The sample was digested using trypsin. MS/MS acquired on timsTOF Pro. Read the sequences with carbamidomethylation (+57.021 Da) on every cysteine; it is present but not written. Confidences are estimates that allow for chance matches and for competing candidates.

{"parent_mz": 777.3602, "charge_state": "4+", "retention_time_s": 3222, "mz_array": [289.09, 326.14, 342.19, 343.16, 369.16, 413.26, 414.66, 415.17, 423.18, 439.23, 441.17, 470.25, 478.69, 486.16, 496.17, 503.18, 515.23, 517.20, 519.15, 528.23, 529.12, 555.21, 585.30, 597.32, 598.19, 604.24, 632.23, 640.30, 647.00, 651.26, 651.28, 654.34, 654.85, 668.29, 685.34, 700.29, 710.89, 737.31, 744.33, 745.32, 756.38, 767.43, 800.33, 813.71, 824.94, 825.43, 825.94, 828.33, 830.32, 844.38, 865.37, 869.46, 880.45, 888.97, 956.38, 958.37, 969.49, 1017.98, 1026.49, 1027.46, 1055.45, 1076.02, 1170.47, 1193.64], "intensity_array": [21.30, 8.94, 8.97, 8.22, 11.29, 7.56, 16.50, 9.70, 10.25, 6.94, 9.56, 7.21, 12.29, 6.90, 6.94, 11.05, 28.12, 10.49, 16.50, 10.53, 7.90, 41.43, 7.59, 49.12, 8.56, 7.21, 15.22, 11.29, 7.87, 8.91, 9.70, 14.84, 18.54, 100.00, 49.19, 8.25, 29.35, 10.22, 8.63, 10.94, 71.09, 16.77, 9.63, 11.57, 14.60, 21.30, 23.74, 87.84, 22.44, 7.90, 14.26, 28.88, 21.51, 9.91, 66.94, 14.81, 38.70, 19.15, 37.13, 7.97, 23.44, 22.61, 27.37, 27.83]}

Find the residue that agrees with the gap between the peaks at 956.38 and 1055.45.
Peak-to-peak difference 99.07; matches valine (V), residue mass 99.07.

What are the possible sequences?
SHSENLCQVDCQDLLNPNLLAGIHCAK (99%)

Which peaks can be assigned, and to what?
internal-CQ: 289.09
b6-NH3++: 326.14
internal-QVD: 343.16
b7++: 414.66
b4: 441.17
internal-QDLL: 470.25
b8++: 478.69
internal-CQVD: 503.18
y4: 515.23
internal-ENLC: 517.20
internal-DCQD: 519.15
b9++: 528.23
b5: 555.21
y11++: 597.32
a6: 640.30
b6-NH3: 651.26
y12++: 654.34
y12++ 13C: 654.85
b6: 668.29
y6: 685.34
y13++: 710.89
y7: 756.38
y14++: 767.43
a7: 800.33
y21+++: 813.71
y15++: 824.94
y15++ 13C: 825.43
b7: 828.33
y8: 869.46
y16-NH3++: 880.45
y16++: 888.97
b8: 956.38
y18-NH3++: 1017.98
y18++: 1026.49
b9: 1055.45
y19++: 1076.02
b10: 1170.47
y11: 1193.64

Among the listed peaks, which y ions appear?
y4, y6, y7, y8, y11, y12, y13, y14, y15, y16, y18, y19 and y21.